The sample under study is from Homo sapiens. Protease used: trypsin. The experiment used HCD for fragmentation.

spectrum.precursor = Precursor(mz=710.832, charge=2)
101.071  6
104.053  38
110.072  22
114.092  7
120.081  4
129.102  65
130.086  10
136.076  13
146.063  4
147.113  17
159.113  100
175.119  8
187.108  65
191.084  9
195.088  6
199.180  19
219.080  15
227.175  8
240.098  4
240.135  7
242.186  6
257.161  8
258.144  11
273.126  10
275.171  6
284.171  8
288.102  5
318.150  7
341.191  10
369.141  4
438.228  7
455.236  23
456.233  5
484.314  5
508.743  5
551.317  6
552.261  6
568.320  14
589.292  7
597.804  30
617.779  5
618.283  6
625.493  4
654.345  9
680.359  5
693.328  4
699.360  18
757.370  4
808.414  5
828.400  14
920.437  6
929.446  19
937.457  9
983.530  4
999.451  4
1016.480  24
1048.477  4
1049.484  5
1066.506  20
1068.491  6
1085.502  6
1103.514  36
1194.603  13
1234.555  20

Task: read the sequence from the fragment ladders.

The neutral mass of the precursor (m/z 710.832, 2+) is 1419.649 Da.

Here is the y series, read from the C-terminus and starting from water plus a proton (19.018):
y1 147.113: +128.095 = K
y2 284.171: +137.058 = H
y3 341.191: +57.020 = G
y4 455.236: +114.045 = N
y5 568.320: +113.084 = L/I
y6 699.360: +131.040 = M
y7 828.400: +129.040 = E
y8 929.446: +101.046 = T
y9 1016.480: +87.034 = S
y10 1103.514: +87.034 = S
y11 1234.555: +131.041 = M
From the last y ion to the intact peptide (MH+): 186.10 = a gap (could be S + V, in either order)

b ions, from the N-terminus, starting at a proton (1.007):
b2 187.108: +186.101 = a gap (could be S + V, in either order)
b3 318.150: +131.042 = M

What the steps support is [186.101]MSSTEMLNGHK; they leave the rest open. Leu and Ile weigh the same, so both are written L.

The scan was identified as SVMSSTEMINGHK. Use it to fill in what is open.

SV accounts for the 186.101 gap (calc. 186.100).
Peptide mass: 1419.649 Da (calculated).

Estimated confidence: 99%
Peak assignments: 104.053: immonium M, 110.072: immonium H, 129.102: y1-H2O, 130.086: y1-NH3, 147.113: y1, 159.113: a2, 187.108: b2, 191.084: int. MS-CO, 195.088: int. GH, 219.080: int. MS, 284.171: y2, 318.150: b3, 341.191: y3, 455.236: y4, 508.743: y9++, 552.261: y10++, 568.320: y5, 617.779: y11++, 618.283: y11++ isotope, 699.360: y6, 828.400: y7, 929.446: y8, 999.451: y9-NH3, 1016.480: y9, 1085.502: y10-H2O, 1103.514: y10, 1234.555: y11